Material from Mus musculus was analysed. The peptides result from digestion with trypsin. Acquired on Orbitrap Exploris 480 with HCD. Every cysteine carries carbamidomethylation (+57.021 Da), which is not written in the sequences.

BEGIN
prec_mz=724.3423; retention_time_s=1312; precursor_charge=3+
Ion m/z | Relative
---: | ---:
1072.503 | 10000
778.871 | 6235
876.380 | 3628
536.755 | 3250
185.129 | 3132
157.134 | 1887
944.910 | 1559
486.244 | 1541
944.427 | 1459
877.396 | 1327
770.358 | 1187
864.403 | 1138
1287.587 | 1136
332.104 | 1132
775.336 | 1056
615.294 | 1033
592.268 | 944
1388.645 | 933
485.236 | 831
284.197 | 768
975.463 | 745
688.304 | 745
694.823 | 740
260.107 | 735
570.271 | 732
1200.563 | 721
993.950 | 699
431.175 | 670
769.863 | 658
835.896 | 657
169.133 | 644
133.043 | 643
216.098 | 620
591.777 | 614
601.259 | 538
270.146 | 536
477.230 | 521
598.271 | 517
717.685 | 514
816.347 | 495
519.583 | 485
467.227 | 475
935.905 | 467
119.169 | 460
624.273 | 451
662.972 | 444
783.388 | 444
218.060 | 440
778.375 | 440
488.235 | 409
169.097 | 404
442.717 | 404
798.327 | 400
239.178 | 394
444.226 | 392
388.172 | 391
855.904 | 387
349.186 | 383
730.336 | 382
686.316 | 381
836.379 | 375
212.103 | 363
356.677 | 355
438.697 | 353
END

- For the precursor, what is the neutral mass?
  Computed: 2170.005 Da. Method: (m/z − 1.00728) × 3.

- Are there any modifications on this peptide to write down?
  Yes: deamidation on N17.

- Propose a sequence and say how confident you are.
  LAVCGNPATSQPVTSSN[+0.9840]HSSR
Confidence: 0.98

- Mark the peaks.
  - y10, 1072.503
- y15^2, 778.871
- y8, 876.380
- y10^2, 536.755
- b2, 185.129
- a2, 157.134
- y4, 486.244
- y18^2, 944.427
- y15-NH3^2, 770.358
- y17^2, 864.403
- y12, 1287.587
- CGN internal, 332.104
- y7, 775.336
- b6, 615.294
- y11-NH3^2, 592.268
- y13, 1388.645
- PATSQ internal, 485.236
- b3, 284.197
- y9, 975.463
- y6, 688.304
- y13^2, 694.823
- VC internal, 260.107
- y11, 1200.563
- y19^2, 993.950
- VCGN internal, 431.175
- y15-H2O^2, 769.863
- y16^2, 835.896
- immonium C(cam), 133.043
- SQ internal, 216.098
- y11-H2O^2, 591.777
- PAT internal, 270.146
- b6-NH3, 598.271
- y18-NH3^2, 935.905
- y19^3, 662.972
- b8, 783.388
- CG internal, 218.060
- y9^2, 488.235
- PA internal, 169.097
- b4, 444.226
- y7^2, 388.172
- y17-NH3^2, 855.904
- y3, 349.186
- y14^2, 730.336
- y13-NH3^2, 686.316
- NP internal, 212.103
- y8^2, 438.697